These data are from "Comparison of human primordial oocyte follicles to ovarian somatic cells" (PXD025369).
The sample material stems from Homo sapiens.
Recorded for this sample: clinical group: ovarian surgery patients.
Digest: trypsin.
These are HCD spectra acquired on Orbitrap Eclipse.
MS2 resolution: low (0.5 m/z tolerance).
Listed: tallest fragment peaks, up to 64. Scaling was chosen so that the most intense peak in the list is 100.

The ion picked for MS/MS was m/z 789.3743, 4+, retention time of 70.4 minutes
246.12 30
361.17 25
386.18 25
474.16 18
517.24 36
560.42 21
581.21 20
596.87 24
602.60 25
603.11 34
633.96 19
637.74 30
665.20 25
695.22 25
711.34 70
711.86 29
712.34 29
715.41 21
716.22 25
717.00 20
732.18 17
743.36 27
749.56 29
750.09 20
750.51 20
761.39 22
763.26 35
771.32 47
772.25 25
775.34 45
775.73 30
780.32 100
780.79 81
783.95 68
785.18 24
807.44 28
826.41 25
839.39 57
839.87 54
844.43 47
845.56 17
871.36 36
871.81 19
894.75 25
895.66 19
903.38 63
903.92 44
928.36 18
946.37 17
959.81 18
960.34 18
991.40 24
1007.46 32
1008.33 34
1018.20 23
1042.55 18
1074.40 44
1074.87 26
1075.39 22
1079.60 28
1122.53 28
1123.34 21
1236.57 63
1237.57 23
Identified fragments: 246.12 -> y_2; 361.17 -> y_3; 474.16 -> y_4; 715.41 -> y_6; 844.43 -> y_7; 1007.46 -> y_8; 1122.53 -> y_9; 1236.57 -> y_10; 637.74 -> b_10^2; 711.34 -> b_11^2; 775.34 -> b_12^2; 517.24 -> b_12^3; 839.39 -> b_13^2; 903.38 -> b_14^2; 960.34 -> b_15^2; 1074.40 -> b_17^2; 771.32 -> b_18^3; 826.41 -> y_7-18; 845.56 -> y_7 13C; 1123.34 -> y_9 13C; 1237.57 -> y_10 13C
Peptide: EREM(ox)AEIRDQM(ox)QQQLNDYEQLLDVK - 99%
Mods: oxidation on M4 and oxidation on M11; Calculated monoisotopic mass: 3153.4707 Da; Matched intensity: 37%; Backbone bonds with an ion: 13 of 24; Precursor neutral mass: 3153.468 Da